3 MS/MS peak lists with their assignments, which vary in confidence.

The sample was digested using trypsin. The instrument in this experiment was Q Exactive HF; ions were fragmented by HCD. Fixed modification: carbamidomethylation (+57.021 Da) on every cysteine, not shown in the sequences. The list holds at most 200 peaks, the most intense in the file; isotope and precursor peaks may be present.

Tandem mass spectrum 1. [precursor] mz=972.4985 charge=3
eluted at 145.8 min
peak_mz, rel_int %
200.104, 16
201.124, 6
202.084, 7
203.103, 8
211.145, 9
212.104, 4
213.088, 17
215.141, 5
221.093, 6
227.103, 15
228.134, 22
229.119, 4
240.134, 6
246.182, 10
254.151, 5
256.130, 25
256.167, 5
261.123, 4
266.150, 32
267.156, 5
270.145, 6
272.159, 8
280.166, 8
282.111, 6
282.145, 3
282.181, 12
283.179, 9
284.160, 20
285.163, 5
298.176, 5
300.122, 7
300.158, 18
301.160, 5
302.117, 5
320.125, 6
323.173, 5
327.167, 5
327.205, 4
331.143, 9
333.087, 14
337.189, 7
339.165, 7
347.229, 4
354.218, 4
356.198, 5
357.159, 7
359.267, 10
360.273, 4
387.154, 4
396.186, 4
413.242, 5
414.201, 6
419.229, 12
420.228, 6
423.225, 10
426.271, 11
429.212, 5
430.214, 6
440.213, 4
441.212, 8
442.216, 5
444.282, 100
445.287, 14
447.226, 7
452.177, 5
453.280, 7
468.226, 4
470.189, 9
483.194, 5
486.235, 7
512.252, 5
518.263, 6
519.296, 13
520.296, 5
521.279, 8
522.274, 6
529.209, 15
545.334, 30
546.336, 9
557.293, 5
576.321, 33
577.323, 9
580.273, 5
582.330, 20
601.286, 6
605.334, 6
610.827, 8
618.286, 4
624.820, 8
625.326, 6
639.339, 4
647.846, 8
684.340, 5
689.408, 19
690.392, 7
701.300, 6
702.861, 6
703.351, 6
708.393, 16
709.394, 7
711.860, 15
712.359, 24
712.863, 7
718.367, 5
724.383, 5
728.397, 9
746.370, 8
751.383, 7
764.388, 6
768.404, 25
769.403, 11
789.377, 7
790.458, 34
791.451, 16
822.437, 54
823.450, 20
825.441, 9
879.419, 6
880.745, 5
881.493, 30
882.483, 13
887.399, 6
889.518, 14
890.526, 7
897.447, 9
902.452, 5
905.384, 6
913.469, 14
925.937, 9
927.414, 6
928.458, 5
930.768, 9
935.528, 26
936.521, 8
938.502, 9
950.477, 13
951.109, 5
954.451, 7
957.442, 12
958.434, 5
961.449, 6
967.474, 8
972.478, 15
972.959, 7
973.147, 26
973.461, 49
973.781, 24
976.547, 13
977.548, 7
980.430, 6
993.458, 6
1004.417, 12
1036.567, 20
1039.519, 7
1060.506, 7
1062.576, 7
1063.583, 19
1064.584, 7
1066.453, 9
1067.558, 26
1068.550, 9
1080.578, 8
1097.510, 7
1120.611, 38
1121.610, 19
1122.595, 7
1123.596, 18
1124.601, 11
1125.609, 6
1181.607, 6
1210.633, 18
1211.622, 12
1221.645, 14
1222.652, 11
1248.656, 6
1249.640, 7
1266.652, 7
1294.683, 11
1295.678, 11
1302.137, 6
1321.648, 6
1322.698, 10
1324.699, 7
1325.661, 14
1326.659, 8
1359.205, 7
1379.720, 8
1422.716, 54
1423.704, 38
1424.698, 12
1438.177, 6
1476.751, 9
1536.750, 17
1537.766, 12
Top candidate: QAPGKGLEWIGEINPDSSTINYTPSLK
Match confidence: highly likely, 85%
Not ruled out: something else - less likely, 15%
Formula: C130H203N33O43; Bonds covered: 15 of 26
Fragment matches: y4 = 444.282 | y7 = 822.437 | y13 = 1422.716 | y5 = 545.334 | y8 = 935.528 | y13++ M+1 = 712.359 | internal PGKGLE = 582.330 | y9 = 1036.567 | y10 = 1123.596 | internal GLE = 300.158 | y11 = 1210.633 | y14 = 1536.750 | y6 = 708.393 | b2 = 200.104 | y13++ = 711.860 | y4 M+1 = 445.287 | y12 = 1325.661 | b9-NH3 = 950.477 | y14 M+1 = 1537.766 | y10 M+1 = 1124.601 | y4-H2O = 426.271 | b14-NH3 = 1476.751 | y5 M+1 = 546.336 | internal PGK = 283.179 | b6-H2O = 521.279 | y12 M+1 = 1326.659 | internal PSL-H2O = 280.166 | b12-H2O++ = 624.820 | b10 = 1080.578 | b13 = 1379.720 | internal GLEW = 486.235 | b10-H2O = 1062.576 | b12 = 1266.652 | y6 M+1 = 709.394 | internal PGKGL = 453.280 | y6-H2O = 690.392 | y13++ M+2 = 712.863 | y13-NH3++ = 703.351 | b6-NH3 = 522.274 | internal PDSSTI = 601.286 | y13-H2O++ = 702.861 | internal GEIN = 414.201 | y10 M+2 = 1125.609 | b12-H2O++ M+1 = 625.326 | b8-NH3 = 764.388 | internal IGEI = 413.242 | internal GLE M+1 = 301.160 | internal PSL = 298.176 | internal LEW = 429.212 | internal PDSS = 387.154 | y3 = 347.229 | internal INPD = 440.213 | internal GLE-H2O = 282.145

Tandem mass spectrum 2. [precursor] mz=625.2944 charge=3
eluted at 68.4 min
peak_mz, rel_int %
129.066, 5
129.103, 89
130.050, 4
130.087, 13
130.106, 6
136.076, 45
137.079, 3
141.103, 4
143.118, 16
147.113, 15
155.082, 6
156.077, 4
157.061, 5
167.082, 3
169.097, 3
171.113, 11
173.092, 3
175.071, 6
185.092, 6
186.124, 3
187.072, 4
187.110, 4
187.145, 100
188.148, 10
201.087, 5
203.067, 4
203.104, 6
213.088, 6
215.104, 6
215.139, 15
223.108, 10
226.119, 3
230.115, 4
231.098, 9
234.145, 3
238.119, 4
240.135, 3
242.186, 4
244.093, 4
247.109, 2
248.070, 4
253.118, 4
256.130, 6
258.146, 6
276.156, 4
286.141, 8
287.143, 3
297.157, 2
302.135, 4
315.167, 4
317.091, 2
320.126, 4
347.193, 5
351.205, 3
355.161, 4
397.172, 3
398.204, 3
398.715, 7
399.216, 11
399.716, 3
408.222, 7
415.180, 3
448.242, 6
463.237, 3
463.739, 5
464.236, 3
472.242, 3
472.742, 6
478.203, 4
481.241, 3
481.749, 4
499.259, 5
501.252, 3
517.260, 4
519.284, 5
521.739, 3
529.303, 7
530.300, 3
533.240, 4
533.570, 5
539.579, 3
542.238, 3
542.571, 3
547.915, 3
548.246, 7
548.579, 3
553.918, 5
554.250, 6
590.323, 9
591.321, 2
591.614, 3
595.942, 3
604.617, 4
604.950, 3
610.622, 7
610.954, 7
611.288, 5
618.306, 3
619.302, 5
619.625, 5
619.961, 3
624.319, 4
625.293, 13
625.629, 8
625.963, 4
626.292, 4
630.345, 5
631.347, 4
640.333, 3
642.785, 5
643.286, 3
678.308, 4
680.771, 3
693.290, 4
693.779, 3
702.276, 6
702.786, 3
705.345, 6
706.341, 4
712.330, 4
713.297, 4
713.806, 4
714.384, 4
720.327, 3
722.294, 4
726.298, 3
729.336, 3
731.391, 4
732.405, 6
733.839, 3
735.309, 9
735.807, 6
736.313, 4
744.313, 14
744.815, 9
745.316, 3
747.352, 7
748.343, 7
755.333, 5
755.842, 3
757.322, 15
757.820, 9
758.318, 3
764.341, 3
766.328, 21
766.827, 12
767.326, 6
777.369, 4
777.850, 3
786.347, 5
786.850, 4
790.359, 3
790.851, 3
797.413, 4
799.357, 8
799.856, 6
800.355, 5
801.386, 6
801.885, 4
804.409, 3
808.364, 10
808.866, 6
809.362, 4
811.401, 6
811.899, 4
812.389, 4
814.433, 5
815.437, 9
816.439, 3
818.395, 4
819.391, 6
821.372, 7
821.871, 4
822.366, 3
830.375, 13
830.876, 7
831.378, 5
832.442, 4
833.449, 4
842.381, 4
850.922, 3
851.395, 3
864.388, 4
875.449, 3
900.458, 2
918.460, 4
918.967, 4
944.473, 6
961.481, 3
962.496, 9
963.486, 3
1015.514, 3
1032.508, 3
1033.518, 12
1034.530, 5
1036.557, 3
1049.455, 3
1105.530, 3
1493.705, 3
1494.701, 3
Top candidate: TLKGETTTEAVDAATAEK plus a calcium ion in place of two protons (+37.947 Da), site not determined
Match confidence: highly likely, 90%
Fragment matches: a2 = 187.145 | y1-H2O = 129.103 | y15++ = 766.328 | y15-H2O++ = 757.322 | y1 = 147.113 | b2 = 215.139 | y1-NH3 = 130.087 | precursor+++ = 625.293 | y16++ = 830.375 | y15++ M+1 = 766.827 | a2 M+1 = 188.148 | y15-H2O++ M+1 = 757.820 | y6 = 590.323 | precursor+++ M+1 = 625.629 | y16++ M+1 = 830.876 | y16-H2O++ = 821.372 | b5 = 529.303 | y1-H2O M+1 = 130.106 | y15++ M+2 = 767.326 | y2-H2O = 258.146 | y4 = 448.242 | y16+++ M+1 = 554.250 | b9-NH3 = 944.473 | y16++ M+2 = 831.378 | y16+++ = 553.918 | b8-H2O = 814.433 | y3 = 347.193 | b6 = 630.345 | b12++ = 642.785 | precursor-H2O+++ = 619.302 | b15-H2O++ = 755.333 | y5 = 519.284 | precursor-NH3+++ = 619.625 | precursor+++ M+3 = 626.292 | b7 = 731.391 | y16-H2O++ M+1 = 821.871 | b6 M+1 = 631.347 | b13++ = 678.308 | y2 = 276.156 | precursor+++ M+2 = 625.963 | b17++ = 864.388 | b8 = 832.442 | internal TEA = 302.135 | internal KGE = 315.167 | b10 = 1032.508 | y15-H2O++ M+2 = 758.318 | b9-H2O++ = 472.242 | b9 = 961.481 | b16-H2O++ = 790.851 | b9++ = 481.241 | b15-H2O++ M+1 = 755.842 | b15++ = 764.341 | y16-H2O++ M+2 = 822.366 | b12++ M+1 = 643.286 | y17+++ = 591.614 | precursor-NH3+++ M+1 = 619.961 | internal KGE-H2O = 297.157 | y6 M+1 = 591.321

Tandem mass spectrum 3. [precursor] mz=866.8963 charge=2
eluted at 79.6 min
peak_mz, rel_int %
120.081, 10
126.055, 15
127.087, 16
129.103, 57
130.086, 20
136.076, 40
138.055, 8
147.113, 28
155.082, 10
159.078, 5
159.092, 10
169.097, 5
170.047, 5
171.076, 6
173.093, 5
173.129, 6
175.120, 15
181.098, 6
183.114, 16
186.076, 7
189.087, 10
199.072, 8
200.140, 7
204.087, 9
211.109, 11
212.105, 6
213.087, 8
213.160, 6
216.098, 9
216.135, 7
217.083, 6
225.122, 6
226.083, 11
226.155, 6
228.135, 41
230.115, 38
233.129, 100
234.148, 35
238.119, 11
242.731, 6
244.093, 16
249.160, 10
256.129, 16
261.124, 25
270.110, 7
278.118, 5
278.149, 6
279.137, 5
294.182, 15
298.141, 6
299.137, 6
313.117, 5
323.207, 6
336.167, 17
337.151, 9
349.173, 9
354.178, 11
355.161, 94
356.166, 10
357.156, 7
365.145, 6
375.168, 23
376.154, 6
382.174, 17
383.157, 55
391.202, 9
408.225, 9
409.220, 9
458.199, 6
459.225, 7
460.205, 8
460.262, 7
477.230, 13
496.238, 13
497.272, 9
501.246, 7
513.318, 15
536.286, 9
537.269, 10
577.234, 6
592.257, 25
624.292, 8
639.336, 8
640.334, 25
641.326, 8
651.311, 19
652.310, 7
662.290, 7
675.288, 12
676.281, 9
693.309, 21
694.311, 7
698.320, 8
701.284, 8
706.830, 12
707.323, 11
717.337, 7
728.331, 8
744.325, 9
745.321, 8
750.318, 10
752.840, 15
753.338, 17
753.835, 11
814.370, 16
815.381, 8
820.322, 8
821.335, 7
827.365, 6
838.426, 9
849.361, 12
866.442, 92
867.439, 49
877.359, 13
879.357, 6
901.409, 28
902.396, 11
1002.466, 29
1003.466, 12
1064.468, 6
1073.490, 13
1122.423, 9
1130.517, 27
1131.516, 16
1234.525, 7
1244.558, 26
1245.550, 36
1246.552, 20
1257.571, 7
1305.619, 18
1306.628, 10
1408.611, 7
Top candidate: INPYN[+0.9840]GATSYNQ[+0.9840]NFK
Match confidence: about even, 55%
Not ruled out: INPYN[+0.9840]GATSYN[+0.9840]QNFK - about even, 40%
Fragment matches, assuming the first: y1-H2O = 129.103 | b2 = 228.135 | immonium Y = 136.076 | internal GAT = 230.115 | y11 = 1245.550 | y8 = 1002.466 | y1 = 147.113 | y7 = 901.409 | y10 = 1130.517 | internal NPY = 375.168 | y11 M+1 = 1246.552 | y1-NH3 = 130.086 | y5 = 651.311 | y13++ = 753.338 | y6 = 814.370 | y10 M+1 = 1131.516 | internal N[+0.9840]GA = 244.093 | y2 = 294.182 | y9 = 1073.490 | y8 M+1 = 1003.466 | y13++ M+1 = 753.835 | b9-NH3 = 902.396 | b2-NH3 = 211.109 | y4 = 537.269 | immonium F = 120.081 | y3-NH3 = 391.202 | y13-H2O++ = 744.325 | y3 = 408.225 | y6 M+1 = 815.381 | y12 = 1408.611 | y5 M+1 = 652.310 | a2 = 200.140 | b10-H2O = 1064.468 | internal GAT-H2O = 212.105 | internal PYN[+0.9840] = 376.154 | internal SYN = 365.145